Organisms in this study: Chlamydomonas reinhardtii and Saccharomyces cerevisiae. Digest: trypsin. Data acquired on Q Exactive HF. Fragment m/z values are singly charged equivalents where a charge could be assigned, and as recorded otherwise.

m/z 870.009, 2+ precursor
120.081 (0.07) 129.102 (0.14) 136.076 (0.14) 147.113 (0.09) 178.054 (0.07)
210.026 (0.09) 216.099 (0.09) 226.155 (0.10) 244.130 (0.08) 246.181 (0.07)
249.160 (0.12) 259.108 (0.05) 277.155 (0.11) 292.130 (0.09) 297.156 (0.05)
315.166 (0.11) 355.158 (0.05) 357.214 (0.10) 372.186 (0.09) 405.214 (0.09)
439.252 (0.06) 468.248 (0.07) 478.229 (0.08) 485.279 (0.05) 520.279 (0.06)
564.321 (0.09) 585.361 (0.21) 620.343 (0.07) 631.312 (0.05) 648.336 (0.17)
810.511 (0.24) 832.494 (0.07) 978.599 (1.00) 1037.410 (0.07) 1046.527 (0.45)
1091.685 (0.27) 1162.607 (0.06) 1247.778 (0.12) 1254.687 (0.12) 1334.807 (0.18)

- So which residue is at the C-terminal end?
  Lysine (K).

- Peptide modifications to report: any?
  No, none to report.

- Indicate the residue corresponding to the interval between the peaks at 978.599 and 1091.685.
  The residue mass of leucine or isoleucine (L/I) is 113.084, which matches the gap of 113.086.

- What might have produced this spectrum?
  1. IYQSGVIPAPKPIEVK [99%]

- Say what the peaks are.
  y1-H2O = 129.102 | imm Y = 136.076 | y1 = 147.113 | int QS = 216.099 | int PK = 226.155 | int SGV = 244.130 | y2 = 246.181 | a2 = 249.160 | b2 = 277.155 | int YQ = 292.130 | y3-H2O = 357.214 | int QSGV = 372.186 | b3 = 405.214 | y5 = 585.361 | a6 = 620.343 | b6-NH3 = 631.312 | b6 = 648.336 | y7 = 810.511 | y9 = 978.599 | y10 = 1091.685 | y12 = 1247.778 | y13 = 1334.807